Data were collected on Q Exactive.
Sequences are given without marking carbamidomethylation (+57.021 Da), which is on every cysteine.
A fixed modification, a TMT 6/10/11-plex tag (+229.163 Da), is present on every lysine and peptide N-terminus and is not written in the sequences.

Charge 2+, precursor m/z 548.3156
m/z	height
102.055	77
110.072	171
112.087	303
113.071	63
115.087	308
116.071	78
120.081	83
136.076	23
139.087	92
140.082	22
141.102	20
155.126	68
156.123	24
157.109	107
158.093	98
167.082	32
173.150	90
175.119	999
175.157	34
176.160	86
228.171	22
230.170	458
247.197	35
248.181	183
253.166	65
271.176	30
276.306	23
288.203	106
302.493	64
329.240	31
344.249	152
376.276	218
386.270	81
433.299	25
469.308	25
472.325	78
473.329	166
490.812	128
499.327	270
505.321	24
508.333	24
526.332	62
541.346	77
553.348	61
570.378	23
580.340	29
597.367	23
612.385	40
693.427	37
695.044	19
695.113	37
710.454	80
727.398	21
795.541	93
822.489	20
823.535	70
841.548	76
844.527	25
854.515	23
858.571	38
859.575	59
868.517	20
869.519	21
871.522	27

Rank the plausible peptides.
RAS(ph)AILR
Confidence in the match: highly likely, 90%

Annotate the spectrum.
m/z 112.09: Imm-R-NH3
m/z 157.11: y1-H2O
m/z 158.09: y1-NH3
m/z 175.12: y1
m/z 230.17: cleaved tag
m/z 271.18: y2-NH3
m/z 288.20: y2
m/z 386.27: b1
m/z 472.33: y4
m/z 499.33: p-H3PO4^2
m/z 526.33: b3-H3PO4
m/z 541.35: y5-H3PO4
m/z 597.37: b4-H3PO4
m/z 612.39: y6-H3PO4
m/z 710.45: b5-H3PO4
m/z 823.54: b6-H3PO4